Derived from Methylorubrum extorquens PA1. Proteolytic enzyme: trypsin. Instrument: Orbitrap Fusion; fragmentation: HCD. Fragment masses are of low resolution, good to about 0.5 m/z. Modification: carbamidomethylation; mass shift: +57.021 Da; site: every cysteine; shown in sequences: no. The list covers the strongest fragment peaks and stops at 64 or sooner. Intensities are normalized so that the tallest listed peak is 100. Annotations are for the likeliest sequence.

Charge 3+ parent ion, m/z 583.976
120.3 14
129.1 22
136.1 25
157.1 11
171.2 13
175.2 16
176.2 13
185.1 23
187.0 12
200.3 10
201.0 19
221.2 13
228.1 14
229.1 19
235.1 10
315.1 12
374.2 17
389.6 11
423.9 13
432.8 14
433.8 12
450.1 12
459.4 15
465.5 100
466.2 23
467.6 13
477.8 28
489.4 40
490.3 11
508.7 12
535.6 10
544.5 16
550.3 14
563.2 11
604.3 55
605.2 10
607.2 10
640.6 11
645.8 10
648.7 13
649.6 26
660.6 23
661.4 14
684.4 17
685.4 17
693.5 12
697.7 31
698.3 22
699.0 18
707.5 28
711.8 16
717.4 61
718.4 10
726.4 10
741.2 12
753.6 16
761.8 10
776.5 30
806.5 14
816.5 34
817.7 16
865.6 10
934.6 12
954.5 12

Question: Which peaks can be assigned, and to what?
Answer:
* 136.1 = imm Y
* 157.1 = b2-H2O or y1-H2O
* 175.2 = y1
* 374.2 = y4
* 489.4 = y5
* 490.3 = y5+i
* 544.5 = b5
* 604.3 = y6
* 605.2 = y6+i
* 660.6 = y12(2+)
* 707.5 = b6
* 717.4 = y7
* 718.4 = y7+i
* 806.5 = b7
* 816.5 = y8
* 817.7 = y8+i
* 934.6 = b8

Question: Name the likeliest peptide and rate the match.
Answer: {"SSKQIYVQVIDDAAGR": "99%"}

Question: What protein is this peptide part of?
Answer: Large ribosomal subunit protein uL18 (rplR, A9W4S4), residues 34 to 49.

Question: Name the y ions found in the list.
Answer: y1, y4, y5, y6, y7, y8 and y12.

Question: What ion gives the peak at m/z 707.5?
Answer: At m/z 707.5 the ion is b6, which denotes the first 6 residues (SSKQIY), charge 1+.

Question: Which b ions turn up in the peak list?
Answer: b5, b6, b7 and b8.